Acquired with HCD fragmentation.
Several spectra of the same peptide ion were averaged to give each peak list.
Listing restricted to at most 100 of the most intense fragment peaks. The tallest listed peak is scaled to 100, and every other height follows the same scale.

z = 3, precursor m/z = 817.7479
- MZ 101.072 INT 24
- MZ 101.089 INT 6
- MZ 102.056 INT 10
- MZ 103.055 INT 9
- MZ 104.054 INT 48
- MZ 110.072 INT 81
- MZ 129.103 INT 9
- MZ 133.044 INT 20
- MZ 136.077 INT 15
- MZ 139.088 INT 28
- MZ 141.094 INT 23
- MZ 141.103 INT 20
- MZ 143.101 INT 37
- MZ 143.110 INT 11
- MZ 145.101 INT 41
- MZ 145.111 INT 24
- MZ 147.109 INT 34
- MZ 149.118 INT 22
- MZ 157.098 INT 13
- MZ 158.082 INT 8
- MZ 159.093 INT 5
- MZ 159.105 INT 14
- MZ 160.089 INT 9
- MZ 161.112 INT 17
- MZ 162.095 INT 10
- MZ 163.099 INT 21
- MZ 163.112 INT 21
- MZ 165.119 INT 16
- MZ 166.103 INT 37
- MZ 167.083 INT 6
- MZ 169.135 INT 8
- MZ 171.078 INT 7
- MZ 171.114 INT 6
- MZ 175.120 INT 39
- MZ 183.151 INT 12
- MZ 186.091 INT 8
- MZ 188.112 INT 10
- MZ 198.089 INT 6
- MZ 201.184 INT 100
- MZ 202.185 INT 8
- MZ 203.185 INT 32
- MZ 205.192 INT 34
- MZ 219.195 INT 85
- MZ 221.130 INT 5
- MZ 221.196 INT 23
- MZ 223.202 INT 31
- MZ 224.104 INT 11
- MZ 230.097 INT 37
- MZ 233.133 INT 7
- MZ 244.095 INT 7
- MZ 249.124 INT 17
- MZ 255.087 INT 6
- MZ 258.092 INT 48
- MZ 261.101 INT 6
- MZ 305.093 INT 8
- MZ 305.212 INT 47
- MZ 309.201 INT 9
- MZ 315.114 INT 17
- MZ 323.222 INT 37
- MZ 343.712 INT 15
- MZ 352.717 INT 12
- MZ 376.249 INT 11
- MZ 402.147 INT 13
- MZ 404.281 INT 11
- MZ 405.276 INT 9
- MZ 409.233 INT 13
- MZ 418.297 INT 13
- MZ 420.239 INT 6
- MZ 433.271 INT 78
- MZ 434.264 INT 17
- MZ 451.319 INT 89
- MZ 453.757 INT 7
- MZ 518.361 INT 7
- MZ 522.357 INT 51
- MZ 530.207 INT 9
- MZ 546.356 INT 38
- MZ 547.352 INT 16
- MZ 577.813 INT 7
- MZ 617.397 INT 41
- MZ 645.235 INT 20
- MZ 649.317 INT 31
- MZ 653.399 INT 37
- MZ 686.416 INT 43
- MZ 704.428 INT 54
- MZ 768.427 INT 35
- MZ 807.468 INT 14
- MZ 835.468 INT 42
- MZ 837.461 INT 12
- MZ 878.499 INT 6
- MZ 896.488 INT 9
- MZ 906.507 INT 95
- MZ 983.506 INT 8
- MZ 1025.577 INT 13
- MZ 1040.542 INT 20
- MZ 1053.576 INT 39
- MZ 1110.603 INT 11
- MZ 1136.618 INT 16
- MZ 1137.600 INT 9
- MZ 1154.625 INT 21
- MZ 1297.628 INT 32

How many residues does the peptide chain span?
Residues: 17.

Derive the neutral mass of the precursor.
The m/z less the proton mass (1.00728), all multiplied by 3, is 2450.222 Da.

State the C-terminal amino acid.
Lysine [K].

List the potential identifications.
* (itraq8)-QLASMAFTPC(cam)GSQDMAK(itraq8) (secure)

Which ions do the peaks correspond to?
y1: 451.319
y2: 522.357
y3: 653.399
y4: 768.427
y5: 896.488
y6: 983.506
y7: 1040.542
y9: 1297.628
y9 2+: 649.317
b1: 433.271
b2: 546.356
b3: 617.397
b4: 704.428
b5: 835.468
b6: 906.507
b7: 1053.576
b8: 1154.625
b4-H2O: 686.416
b8-H2O: 1136.618
b8-NH3: 1137.600
a1: 405.276
a2: 518.361
a5: 807.468
a7: 1025.577
internal C(cam)GS: 305.093
internal PC(cam)G: 315.114
internal PC(cam)GS: 402.147
internal PC(cam)GSQ: 530.207
internal PC(cam)GSQD: 645.235
immonium Q: 101.072
immonium M: 104.054
immonium C(cam): 133.044
tag ion: 305.212
b2 13C: 547.352

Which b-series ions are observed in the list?
b1, b2, b3, b4, b5, b6, b7 and b8.

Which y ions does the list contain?
y1, y2, y3, y4, y5, y6, y7 and y9.

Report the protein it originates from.
Recombination-associated protein RdgC (rdgC, P36767), residues 26 to 42.

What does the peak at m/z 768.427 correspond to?
That's y4 at m/z 768.427, in other words the last 4 residues (DMAK), charge 1+.